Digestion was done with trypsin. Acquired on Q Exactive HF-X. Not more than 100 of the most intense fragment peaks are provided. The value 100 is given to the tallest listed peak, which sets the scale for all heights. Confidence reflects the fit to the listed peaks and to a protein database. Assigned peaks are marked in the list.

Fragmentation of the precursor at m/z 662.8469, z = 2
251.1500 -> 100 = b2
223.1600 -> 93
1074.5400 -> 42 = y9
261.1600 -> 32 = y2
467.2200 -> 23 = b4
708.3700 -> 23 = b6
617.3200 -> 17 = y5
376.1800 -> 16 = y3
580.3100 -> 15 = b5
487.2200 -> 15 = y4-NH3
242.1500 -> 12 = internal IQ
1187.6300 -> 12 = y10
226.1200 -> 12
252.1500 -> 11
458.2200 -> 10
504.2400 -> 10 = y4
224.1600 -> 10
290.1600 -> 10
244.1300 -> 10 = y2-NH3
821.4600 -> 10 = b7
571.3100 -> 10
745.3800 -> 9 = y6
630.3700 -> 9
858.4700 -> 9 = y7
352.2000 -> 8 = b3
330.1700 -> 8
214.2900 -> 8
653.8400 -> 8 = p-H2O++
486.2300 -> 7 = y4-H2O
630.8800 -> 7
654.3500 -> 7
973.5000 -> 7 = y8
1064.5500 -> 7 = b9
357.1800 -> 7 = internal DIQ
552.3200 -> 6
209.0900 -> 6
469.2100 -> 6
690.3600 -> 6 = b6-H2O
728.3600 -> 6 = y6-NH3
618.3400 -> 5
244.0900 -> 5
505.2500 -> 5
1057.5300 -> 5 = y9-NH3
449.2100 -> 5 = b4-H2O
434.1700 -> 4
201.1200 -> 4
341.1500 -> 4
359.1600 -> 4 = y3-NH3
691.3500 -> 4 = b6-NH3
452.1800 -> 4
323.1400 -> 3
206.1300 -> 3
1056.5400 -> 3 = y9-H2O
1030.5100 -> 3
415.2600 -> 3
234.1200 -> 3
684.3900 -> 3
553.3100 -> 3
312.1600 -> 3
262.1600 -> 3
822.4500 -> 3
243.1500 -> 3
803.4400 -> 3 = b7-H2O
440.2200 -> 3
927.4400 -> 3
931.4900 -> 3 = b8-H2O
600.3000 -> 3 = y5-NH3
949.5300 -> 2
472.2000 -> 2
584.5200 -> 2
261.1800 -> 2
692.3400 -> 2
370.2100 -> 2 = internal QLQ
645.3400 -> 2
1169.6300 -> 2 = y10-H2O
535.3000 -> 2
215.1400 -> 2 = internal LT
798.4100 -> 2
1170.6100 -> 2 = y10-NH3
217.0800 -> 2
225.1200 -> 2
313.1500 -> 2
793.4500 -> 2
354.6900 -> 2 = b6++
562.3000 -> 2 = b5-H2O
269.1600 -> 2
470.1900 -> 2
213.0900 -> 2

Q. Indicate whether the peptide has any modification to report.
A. No.

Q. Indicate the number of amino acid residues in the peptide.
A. 11 amino acid residues.

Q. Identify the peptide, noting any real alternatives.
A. HLTDIQLQDNK [99%]

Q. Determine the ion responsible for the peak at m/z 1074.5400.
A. The ion observed at m/z 1074.5400 is y9. It represents the last 9 residues (TDIQLQDNK), charge 1+.

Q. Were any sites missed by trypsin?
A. Count: 0.